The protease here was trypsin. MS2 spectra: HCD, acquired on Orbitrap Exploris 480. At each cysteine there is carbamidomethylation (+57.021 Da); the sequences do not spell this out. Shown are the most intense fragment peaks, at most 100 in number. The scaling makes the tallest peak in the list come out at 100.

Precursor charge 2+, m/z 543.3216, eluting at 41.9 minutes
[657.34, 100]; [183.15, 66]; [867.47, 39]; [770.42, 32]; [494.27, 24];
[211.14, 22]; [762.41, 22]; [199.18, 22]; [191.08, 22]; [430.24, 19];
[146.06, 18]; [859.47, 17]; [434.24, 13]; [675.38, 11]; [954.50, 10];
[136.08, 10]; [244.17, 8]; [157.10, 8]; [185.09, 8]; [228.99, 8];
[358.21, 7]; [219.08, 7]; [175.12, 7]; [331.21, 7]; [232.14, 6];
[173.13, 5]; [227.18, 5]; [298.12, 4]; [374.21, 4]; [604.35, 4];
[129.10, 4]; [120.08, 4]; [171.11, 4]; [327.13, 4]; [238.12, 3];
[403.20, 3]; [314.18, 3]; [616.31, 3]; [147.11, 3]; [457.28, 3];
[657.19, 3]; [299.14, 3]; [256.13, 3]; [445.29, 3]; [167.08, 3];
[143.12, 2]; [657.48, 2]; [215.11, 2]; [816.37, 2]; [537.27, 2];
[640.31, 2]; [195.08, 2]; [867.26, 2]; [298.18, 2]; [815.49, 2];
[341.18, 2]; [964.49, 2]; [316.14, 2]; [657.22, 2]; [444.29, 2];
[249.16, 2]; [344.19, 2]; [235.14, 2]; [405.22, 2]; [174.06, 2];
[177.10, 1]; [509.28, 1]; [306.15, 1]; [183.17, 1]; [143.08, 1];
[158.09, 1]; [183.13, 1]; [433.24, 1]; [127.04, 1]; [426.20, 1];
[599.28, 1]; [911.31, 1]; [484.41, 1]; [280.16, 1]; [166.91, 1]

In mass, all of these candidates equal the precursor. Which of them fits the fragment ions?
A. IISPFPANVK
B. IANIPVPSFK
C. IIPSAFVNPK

Candidate C.

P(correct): 0.99
Fragment assignments: 762.41 is y7, 199.18 is a2, 430.24 is y8++, 859.47 is y8, 675.38 is y6, 244.17 is y2, 358.21 is y3, 227.18 is b2, 604.35 is y5, 129.10 is y1-H2O, 120.08 is Imm-F, 147.11 is y1, 457.28 is y4, 341.18 is y3-NH3